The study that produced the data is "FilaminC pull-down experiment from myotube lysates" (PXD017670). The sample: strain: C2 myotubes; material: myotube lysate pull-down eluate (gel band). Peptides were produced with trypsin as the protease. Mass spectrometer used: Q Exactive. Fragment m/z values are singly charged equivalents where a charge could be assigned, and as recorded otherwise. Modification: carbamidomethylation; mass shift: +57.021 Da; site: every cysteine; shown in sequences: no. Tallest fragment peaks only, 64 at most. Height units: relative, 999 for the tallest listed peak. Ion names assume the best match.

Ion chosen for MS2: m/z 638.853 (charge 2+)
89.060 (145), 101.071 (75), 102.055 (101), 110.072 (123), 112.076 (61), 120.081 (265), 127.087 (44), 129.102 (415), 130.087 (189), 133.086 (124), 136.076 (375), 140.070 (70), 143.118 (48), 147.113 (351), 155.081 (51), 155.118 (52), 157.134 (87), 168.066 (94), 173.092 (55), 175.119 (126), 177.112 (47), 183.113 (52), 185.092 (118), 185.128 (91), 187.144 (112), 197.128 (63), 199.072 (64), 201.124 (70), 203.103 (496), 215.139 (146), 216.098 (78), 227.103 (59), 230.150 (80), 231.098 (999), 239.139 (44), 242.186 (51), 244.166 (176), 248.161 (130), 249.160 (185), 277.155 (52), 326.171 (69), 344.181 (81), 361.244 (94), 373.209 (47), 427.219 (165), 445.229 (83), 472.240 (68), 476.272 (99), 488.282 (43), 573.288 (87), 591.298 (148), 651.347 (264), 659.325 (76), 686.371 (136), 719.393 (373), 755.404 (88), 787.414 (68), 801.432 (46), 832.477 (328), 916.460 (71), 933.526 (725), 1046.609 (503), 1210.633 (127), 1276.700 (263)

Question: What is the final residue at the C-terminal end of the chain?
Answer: Lysine, K.

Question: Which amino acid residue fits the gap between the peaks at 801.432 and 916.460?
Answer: Gap 115.028: aspartate (D), residue mass 115.027.

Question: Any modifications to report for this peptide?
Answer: No modification to report.

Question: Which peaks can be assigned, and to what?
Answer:
102.055: E immonium
129.102: y1-H2O
130.087: y1-NH3
147.113: y1
187.144: int IT-CO
197.128: int IT-H2O
203.103: a2
215.139: int IT
230.150: y2-H2O
231.098: b2
242.186: int LK
248.161: y2
326.171: b3-H2O
344.181: b3
361.244: y3
427.219: b4-H2O
445.229: b4
472.240: int LKDD
476.272: y4
573.288: y5-H2O
591.298: y5
719.393: y6
801.432: b7
832.477: y7
916.460: b8
933.526: y8
1046.609: y9
1276.700: precursor

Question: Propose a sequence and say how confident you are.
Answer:
- TEITLKDDLTK - 99%